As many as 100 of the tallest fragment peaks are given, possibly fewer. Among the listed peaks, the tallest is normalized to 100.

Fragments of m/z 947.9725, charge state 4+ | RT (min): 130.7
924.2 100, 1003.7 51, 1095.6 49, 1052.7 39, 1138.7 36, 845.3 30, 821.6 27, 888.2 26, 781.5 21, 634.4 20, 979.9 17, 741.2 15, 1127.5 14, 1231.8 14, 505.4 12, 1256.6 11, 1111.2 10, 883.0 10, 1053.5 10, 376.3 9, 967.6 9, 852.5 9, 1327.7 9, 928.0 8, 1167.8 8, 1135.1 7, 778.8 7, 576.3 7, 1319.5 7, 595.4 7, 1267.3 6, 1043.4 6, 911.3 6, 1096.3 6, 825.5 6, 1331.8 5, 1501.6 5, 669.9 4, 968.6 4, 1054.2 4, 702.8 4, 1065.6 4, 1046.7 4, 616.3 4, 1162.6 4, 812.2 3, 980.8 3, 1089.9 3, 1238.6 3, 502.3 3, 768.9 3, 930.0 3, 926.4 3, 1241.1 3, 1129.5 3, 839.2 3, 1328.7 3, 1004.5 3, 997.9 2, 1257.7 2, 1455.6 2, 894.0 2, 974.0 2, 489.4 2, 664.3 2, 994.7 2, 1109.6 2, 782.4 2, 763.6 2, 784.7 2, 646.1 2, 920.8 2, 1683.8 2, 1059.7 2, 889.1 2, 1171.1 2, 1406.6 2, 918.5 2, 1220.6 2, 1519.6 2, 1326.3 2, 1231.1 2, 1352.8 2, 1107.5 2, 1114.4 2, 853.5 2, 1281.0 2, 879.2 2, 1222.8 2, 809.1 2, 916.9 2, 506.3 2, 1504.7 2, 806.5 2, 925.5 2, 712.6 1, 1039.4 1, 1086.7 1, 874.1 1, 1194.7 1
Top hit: (tmt)-HIDIHPENTHILDGNAVDLQAEC(cam)DAFEEK(tmt)
Posterior probability: 0.99
Mods: a TMT 6/10/11-plex tag on the N-terminus, carbamidomethylation on C23 and a TMT 6/10/11-plex tag on K29 | Formula: C158[13C]8H256N42[15N]2O55S | Theoretical neutral mass: 3787.8517 Da | Protein match: Glucosamine-6-phosphate deaminase 1 (GNPDA1, P46926) | Protein positions: 96-124 | Residues whose order the peaks leave open: H1-D3, I4-I11, G14-V17
Fragment ions:
376.3: y1
505.4: y2
634.4: y3
781.5: y4
852.5: y5
967.6: y6
1127.5: y7
1256.6: y8
1327.7: y9
1455.6: y10
1683.8: y12
595.4: b3
768.9: b11++
825.5: b12++
883.0: b13++
1111.2: b18++
741.2: b18+++
1167.8: b19++
1231.8: b20++
821.6: b20+++
1267.3: b21++
845.3: b21+++
1331.8: b22++
888.2: b22+++
979.9: b24+++
1003.7: b25+++
1052.7: b26+++
1095.6: b27+++
1138.7: b28+++
616.3: y3-H2O
1109.6: y7-H2O
1238.6: y8-H2O
506.3: y2 isotope
782.4: y4 isotope
853.5: y5 isotope
1257.7: y8 isotope
1328.7: y9 isotope

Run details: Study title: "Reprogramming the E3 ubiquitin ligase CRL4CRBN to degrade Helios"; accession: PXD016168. The sample was sourced from Homo sapiens. The sample: run type: fraction series; strain: Jurkat; material: cells; health: T-cell acute lymphoblastic leukemia cell line; time: 4 hours; tmt channels: vehicle (DMSO) x3, ALV1 1 µM, ALV2 1 µM; fraction: 15. The proteins were cleaved with trypsin. MS/MS on Orbitrap Fusion Lumos, fragmentation by CID. Fragment m/z values are accurate only to about 0.5.